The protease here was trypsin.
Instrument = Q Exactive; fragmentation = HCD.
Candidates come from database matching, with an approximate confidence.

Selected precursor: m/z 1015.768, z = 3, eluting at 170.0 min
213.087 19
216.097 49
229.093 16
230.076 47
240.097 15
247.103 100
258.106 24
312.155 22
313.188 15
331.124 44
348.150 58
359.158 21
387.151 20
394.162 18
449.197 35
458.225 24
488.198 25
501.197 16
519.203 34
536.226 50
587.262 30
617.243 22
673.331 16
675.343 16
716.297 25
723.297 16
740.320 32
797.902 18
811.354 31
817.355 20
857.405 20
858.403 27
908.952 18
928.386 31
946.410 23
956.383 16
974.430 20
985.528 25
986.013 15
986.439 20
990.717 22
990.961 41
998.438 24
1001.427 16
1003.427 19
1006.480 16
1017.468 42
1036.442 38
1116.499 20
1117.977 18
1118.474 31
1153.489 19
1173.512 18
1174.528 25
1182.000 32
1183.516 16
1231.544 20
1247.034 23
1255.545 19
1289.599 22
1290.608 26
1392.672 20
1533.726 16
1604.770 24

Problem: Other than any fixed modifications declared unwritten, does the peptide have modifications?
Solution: Yes, the following: oxidation on M17.

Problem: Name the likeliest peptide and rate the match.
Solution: VTEQEETEGLDIGEHGM(ox)EAYAGFSTTNN (almost certain, 99%)

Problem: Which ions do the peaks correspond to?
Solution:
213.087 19 none
216.097 49 internal TN
229.093 16 y(2)-H2O
230.076 47 y(2)-NH3
240.097 15 internal EQ-H2O
247.103 100 y(2)
258.106 24 internal EQ
312.155 22 b(3)-H2O
313.188 15 none
331.124 44 y(3)-NH3
348.150 58 y(3)
359.158 21 internal TEQ
387.151 20 internal EQE
394.162 18 none
449.197 35 y(4)
458.225 24 b(4)
488.198 25 internal TEQE
501.197 16 none
519.203 34 y(5)-NH3
536.226 50 y(5)
587.262 30 b(5)
617.243 22 none
673.331 16 none
675.343 16 none
716.297 25 b(6)
723.297 16 y(7)-NH3
740.320 32 y(7)
797.902 18 none
811.354 31 y(8)
817.355 20 b(7)
857.405 20 none
858.403 27 none
908.952 18 none
928.386 31 b(8)-H2O
946.410 23 b(8)
956.383 16 y(18)-H2O 2+
974.430 20 y(9)
985.528 25 none
986.013 15 none
986.439 20 none
990.717 22 none
990.961 41 none
998.438 24 none
1001.427 16 none
1003.427 19 b(9)
1006.480 16 none
1017.468 42 none
1036.442 38 b(19) 2+
1116.499 20 b(10)
1117.977 18 b(20) 2+
1118.474 31 b(20) 2+ 13C
1153.489 19 b(21) 2+
1173.512 18 b(22)-NH3 2+
1174.528 25 none
1182.000 32 b(22) 2+
1183.516 16 none
1231.544 20 b(11)
1247.034 23 b(23)-NH3 2+
1255.545 19 b(23) 2+
1289.599 22 none
1290.608 26 none
1392.672 20 none
1533.726 16 none
1604.770 24 none

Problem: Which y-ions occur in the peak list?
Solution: y2, y3, y4, y5, y7, y8 and y9.

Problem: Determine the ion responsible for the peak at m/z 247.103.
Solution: m/z 247.103 is due to y(2), that is, the last 2 residues (NN), charge 1+.